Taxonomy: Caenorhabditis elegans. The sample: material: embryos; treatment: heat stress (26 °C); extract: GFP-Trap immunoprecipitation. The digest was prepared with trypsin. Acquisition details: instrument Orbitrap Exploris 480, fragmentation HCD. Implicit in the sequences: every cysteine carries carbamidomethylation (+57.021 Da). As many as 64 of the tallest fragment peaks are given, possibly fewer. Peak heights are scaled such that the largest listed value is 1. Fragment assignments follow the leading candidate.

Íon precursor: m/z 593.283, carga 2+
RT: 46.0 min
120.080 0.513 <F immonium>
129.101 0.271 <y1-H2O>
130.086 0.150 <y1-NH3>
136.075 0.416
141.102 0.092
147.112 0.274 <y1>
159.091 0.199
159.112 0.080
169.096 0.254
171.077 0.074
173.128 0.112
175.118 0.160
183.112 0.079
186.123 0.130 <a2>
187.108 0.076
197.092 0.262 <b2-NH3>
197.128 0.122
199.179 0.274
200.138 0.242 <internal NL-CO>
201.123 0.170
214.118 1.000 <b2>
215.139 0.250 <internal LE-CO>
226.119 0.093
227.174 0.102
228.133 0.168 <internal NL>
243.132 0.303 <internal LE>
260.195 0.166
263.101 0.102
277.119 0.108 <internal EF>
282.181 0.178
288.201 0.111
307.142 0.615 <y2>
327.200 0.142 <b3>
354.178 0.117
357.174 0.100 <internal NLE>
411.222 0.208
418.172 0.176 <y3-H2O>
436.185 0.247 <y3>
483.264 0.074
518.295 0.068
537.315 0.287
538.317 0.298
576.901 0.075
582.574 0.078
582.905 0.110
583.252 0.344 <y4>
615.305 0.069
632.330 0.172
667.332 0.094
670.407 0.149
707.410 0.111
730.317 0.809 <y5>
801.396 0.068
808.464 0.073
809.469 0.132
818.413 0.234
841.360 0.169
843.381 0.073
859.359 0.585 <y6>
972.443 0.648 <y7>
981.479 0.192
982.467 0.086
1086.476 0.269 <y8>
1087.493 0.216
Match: VNLEFFECK [secure, 99%]
Mods: only the fixed ones
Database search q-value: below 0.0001
Order not fixed by the main ion series: none